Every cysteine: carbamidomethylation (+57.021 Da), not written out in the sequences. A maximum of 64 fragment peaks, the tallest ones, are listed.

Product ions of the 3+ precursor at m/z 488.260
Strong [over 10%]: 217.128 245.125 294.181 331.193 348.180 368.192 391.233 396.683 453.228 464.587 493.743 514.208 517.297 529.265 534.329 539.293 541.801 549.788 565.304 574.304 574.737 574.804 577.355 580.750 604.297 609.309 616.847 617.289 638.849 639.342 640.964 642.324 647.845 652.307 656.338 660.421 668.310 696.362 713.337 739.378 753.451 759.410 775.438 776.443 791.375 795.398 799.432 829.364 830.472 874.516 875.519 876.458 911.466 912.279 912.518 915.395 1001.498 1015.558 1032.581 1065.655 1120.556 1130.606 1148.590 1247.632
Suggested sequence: APFDGTVDRIPFK (confidence 99%)
Molecular formula: C68H103N17O19
Share of listed intensity explained: 26%
Protein: Membrane fusion protein, multidrug efflux system (SAMN05444388_104348, A0A1M5MXI1)
Position in protein: 173-185
Protein's organism: Flavobacterium johnsoniae
Fragment assignments: 294.181 is y2, 391.233 is y3, 565.304 is y10-H2O++, 574.304 is y10++, 617.289 is internal PFDGTV, 638.849 is y11-H2O++, 639.342 is y11-NH3++, 647.845 is y11++, 660.421 is y5, 696.362 is y12++, 775.438 is y6, 874.516 is y7, 1015.558 is y9-NH3, 1032.581 is y9, 1130.606 is y10-NH3

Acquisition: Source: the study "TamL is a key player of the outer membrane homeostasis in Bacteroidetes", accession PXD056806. Biological source: Flavobacterium johnsoniae. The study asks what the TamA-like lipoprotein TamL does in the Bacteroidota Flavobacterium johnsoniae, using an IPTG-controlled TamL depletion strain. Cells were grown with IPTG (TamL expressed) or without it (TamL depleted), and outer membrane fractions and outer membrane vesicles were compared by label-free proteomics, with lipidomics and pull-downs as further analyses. Recorded for this sample: medium: CYE medium. Peptides were generated by digestion with trypsin. MS used: timsTOF Pro.